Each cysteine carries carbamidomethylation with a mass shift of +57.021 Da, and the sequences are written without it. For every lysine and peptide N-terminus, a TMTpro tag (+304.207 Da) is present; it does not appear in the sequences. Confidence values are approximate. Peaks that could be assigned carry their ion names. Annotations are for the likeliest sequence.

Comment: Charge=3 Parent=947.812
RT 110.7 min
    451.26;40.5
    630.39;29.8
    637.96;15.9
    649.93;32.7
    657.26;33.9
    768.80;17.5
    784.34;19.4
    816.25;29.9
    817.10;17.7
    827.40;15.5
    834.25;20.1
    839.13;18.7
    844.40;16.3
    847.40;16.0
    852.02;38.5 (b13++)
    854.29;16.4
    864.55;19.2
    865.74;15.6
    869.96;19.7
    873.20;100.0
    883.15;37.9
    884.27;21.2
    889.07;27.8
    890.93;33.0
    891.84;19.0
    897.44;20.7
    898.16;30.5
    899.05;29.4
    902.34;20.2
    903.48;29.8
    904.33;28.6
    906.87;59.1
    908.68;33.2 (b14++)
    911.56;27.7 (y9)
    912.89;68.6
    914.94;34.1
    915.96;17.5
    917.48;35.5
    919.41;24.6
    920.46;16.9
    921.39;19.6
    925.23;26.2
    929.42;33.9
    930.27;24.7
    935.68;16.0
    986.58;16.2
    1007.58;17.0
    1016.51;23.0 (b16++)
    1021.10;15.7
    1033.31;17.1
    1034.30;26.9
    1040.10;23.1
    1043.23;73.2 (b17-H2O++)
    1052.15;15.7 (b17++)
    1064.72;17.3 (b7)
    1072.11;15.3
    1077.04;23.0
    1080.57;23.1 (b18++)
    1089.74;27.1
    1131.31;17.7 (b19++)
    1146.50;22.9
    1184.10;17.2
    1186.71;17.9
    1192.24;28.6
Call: EIEVDSSPSVLEILDTAGTEQFAS
Estimated probability: 60%
Observed mass: 2840.414 Da

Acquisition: The material is from Homo sapiens. Conditions of this sample: material: retina (macular punch inferior to fovea); mixed in multiplex: post-mortem interval 12 h and 18 h, 7 donors; fraction: high pH fraction 21% acetonitrile. Peptides were produced with trypsin as the protease. Which instrument and fragmentation? Orbitrap Eclipse and CID. Fragment m/z values are accurate only to about 0.5.